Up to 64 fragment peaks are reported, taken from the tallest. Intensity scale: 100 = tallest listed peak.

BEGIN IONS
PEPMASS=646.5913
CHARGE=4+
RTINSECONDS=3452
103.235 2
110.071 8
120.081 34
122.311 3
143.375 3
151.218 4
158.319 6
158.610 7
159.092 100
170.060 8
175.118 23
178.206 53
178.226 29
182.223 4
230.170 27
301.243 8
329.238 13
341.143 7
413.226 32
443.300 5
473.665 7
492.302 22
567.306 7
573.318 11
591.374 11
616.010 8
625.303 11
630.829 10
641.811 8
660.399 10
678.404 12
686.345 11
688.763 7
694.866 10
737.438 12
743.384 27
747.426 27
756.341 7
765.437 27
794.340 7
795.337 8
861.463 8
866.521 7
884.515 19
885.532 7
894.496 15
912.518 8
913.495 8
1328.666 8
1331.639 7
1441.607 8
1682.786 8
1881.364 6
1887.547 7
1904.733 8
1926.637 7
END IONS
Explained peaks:
y1	175.118
y3	413.226
y5	625.303
y7^2	573.318
y8^2	630.829
y9^2	694.866
y10^2	743.384
b1	329.238
b2	492.302
b3	591.374
b4	678.404
b5	765.437
b6	912.518
y9-NH3^2	686.345
b4-H2O	660.399
b5-H2O	747.426
b6-H2O	894.496
a1	301.243
a5	737.438
internal PQD	341.143
internal PQDYK[+229.1629]	861.463
imm(H)	110.071
imm(F)	120.081
imm(W)	159.092
cleaved tag	230.170
Peptide: [+229.1629]-VYVSSFWPQDYK[+229.1629]PDTHR
Match confidence: secure, 99%
Formula: C115[13C]8H177N27[15N]2O32 | Monoisotopic mass: 2582.3324 Da | Intensity explained: 63% | Cleavages seen: 13 of 16 | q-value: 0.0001 | Source protein: Sarcalumenin (Srl, Q7TQ48) | Organism: Mus musculus

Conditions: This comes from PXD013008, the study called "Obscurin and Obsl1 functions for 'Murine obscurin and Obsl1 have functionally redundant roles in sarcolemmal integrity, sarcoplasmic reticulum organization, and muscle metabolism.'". In terms of species, the sample is from Mus musculus. Conditions of this sample: run type: fraction series; material: soleus muscle. Cleaved with trypsin. Fragment spectra were generated by HCD and measured on LTQ Orbitrap Elite.